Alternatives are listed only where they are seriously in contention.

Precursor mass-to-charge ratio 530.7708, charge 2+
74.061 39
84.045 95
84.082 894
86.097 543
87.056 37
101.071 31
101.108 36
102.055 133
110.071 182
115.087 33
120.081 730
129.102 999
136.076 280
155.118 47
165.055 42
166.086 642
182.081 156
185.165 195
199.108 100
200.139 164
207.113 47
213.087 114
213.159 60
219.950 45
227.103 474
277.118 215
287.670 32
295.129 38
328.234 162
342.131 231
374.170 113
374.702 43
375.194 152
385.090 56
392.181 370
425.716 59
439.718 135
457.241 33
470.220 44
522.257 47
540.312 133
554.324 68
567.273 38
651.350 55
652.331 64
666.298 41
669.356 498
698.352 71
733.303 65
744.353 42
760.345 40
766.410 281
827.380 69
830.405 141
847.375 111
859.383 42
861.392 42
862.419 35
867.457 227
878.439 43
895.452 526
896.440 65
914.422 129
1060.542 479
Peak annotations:
immonium K-NH3: 84.082
immonium F: 120.081
y(1): 166.086
b(8): 895.452
b(6): 669.356
internal-EP: 227.103
y(3): 392.181
b(7): 766.410
internal-PDE: 342.131
a(8): 867.457
y(2)-H2O: 277.118
b(2): 200.139
b(3): 328.234
b(7)-NH3++: 375.194
b(8)-NH3++: 439.718
immonium E: 102.055
b(5): 540.312
y(8)-H2O: 914.422
internal-PD: 213.087
y(3)-H2O: 374.170
internal-EP-CO: 199.108
immonium E-H2O: 84.045
y(6): 733.303
b(6)-NH3: 652.331
b(6)-H2O: 651.350
parent-NH3++: 522.257
b(7)-H2O++: 374.702
y(7): 861.392
y(2): 295.129
a(1): 101.108
Leading candidate: KAKPDEPEF
Certainty: secure
Elemental formula: C48H73N11O16; Precursor mass error: +3.2 ppm; Bond coverage: 6 of 8; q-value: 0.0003; Species: Homo sapiens

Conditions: This one is from Homo sapiens. Experimental condition: extract: MHC class I immunoprecipitated peptides. Prep note: protease digestion skipped. Data acquired on orbitrap.